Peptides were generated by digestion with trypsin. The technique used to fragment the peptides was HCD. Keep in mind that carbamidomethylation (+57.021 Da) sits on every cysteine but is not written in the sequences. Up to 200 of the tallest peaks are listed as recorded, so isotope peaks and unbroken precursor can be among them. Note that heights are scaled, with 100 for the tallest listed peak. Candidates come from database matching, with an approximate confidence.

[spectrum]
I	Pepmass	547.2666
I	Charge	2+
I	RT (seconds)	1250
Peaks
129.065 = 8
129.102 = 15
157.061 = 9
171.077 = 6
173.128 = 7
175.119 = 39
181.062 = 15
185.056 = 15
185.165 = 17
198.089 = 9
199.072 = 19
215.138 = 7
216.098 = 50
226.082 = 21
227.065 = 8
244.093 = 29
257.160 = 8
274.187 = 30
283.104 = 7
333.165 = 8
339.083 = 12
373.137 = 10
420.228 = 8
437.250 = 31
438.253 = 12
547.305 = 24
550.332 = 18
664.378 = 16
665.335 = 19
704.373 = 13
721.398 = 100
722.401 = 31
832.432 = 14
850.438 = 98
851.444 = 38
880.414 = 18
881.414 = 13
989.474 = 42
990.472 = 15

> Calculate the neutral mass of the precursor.
(m/z − 1.00728) × 2 = 1092.519 Da.

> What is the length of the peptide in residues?
9 amino acid residues.

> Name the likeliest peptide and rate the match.
NEEGNLYVR - firm, 99%

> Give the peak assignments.
ion	m/z
y1	175.119
a2	216.098
b2-H2O	226.082
b2-NH3	227.065
b2	244.093
y2-NH3	257.160
y2	274.187
b3	373.137
y3-NH3	420.228
y3	437.250
y3 iso1	438.253
y4	550.332
y5	664.378
y6-NH3	704.373
y6	721.398
y6 iso1	722.401
y7-H2O	832.432
y7	850.438
y7 iso1	851.444

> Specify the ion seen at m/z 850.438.
Identity of m/z 850.438: y7 - the last 7 residues (EGNLYVR), charge 1+.

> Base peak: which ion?
The peak at m/z 721.398 is the ion y6, which here means the last 6 residues (GNLYVR), charge 1+.

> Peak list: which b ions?
b2 and b3.

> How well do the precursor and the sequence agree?
Compared with the calculated m/z (547.2673), the error amounts to -1.2 ppm.